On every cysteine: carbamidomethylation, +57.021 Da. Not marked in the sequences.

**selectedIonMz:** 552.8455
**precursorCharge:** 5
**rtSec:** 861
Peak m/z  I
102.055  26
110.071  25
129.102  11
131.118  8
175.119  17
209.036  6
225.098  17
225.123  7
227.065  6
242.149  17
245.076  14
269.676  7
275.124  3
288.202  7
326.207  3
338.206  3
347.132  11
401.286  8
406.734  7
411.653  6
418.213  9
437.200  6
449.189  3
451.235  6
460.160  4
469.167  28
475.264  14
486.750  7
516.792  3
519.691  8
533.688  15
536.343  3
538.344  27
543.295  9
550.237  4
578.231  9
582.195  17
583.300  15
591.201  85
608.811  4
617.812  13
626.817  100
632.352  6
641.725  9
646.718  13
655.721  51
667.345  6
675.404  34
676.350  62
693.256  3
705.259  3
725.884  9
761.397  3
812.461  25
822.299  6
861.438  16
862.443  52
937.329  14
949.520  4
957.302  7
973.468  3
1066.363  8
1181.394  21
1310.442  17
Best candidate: SHSHQ(+0.98)DEDEDEVVSSEHHHHILR (98%)
Precursor mass error: -0.3 ppm
Intensity explained: 80%
Bond coverage: 19 of 22
Observed mass: 2759.191 Da
Stretches of unproven order: S1-H2, S3-H4, S15-E16
Assignments: 175.12 is y1+; 288.20 is y2+; 401.29 is y3+; 538.34 is y4+; 269.68 is y4++; 675.40 is y5+; 338.21 is y5++; 812.46 is y6+; 406.73 is y6++; 949.52 is y7+; 475.26 is y7++; 583.30 is y9++; 626.82 is y10++; 418.21 is y10+++; 676.35 is y11++; 451.24 is y11+++; 725.88 is y12++; 225.10 is b2+; 449.19 is b4+; 578.23 is b5+; 693.26 is b6+; 347.13 is b6++; 822.30 is b7+; 411.65 is b7++; 937.33 is b8+; 469.17 is b8++; 1066.36 is b9+; 533.69 is b9++; 1181.39 is b10+; 591.20 is b10++; 1310.44 is b11+; 655.72 is b11++; 705.26 is b12++; 617.81 is y10-H2O++; 667.35 is y11-H2O++; 460.16 is b8-H2O++; 582.20 is b10-H2O++; 646.72 is b11-H2O++; 550.24 is a5+; 245.08 is internal-Q(+0.98)D; 275.12 is internal-HH; 102.06 is imm E; 110.07 is imm H

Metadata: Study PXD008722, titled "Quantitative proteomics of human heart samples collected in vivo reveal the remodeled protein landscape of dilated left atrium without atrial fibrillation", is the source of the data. The sample originates from Homo sapiens. Sample details: material: right atrium biopsy; clinical group: mitral valve regurgitation; fraction: 9. The digest was prepared with trypsin. Run on Q Exactive, fragmented with HCD.